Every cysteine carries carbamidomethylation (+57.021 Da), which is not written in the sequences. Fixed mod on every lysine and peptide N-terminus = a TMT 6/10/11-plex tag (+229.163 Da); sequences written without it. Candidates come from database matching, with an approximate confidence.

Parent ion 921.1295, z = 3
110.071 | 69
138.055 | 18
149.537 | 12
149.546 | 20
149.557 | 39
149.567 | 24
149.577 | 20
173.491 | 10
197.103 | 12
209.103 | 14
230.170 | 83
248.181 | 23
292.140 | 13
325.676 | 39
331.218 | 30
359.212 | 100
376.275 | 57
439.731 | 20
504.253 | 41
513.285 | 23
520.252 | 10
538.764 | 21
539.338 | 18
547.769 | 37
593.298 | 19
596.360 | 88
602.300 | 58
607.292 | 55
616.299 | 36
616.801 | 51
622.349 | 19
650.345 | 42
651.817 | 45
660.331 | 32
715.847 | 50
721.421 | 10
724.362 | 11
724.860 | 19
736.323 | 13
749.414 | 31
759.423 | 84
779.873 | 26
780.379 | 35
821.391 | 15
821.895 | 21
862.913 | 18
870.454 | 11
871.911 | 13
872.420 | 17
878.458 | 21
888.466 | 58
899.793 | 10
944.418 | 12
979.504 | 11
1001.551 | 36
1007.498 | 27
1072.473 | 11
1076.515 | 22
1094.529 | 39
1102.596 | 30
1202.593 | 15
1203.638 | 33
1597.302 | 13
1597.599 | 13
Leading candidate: EPGHVEESHAQQTTLEYGYK, probability 0.99
Mods: only the fixed ones
Formula: C116[13C]8H187N29[15N]2O40
Theoretical neutral mass: 2760.3761 Da
Precursor error: -3.4 ppm
Intensity explained: 78%
Backbone bonds with an ion: 18 of 19
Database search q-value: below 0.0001
Observed mass: 2760.367 Da
Annotation:
110.071: immonium H
209.103: HA internal
230.170: intact tag
292.140: PGH internal
325.676: b4++
331.218: a1
359.212: b1
376.275: y1
439.731: b6++
504.253: b7++
513.285: b3
520.252: PGHVE internal
538.764: b8-H2O++
539.338: y2
547.769: b8++
596.360: y3
607.292: b9-H2O++
616.299: b9++
616.801: b9++ M+1
622.349: a4
650.345: b4
651.817: b10++
715.847: b11++
721.421: a5
749.414: b5
759.423: y4
779.873: b12++
780.379: b12++ M+1
821.391: b13-H2O++
821.895: b13-H2O++ M+1
870.454: y5-H2O
871.911: b14-H2O++
872.420: b14-H2O++ M+1
878.458: b6
888.466: y5
979.504: a7
1001.551: y6
1007.498: b7
1076.515: b8-H2O
1094.529: b8
1102.596: y7
1203.638: y8

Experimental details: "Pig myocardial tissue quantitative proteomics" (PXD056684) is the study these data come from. Organism: Sus scrofa domesticus. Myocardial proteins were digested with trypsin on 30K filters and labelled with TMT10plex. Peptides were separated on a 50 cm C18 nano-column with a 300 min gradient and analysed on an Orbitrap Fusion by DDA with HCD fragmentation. Recorded for this sample: strain: Large White; material: myocardial tissue. Protease for the digest: trypsin. Data were collected with HCD fragmentation on Orbitrap Fusion.